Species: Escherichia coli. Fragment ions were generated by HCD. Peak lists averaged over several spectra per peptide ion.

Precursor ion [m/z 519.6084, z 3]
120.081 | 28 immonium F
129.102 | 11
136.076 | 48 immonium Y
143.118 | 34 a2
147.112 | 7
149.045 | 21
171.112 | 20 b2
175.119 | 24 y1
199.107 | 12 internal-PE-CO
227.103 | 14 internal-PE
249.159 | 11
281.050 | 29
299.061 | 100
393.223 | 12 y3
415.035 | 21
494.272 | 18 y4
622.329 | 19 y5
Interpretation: AVLYPEYVQTFAR, probable
Formula: C74H109N17O20 | Intensity explained: 53% | Bonds covered: 5 of 12 | Organism: Escherichia coli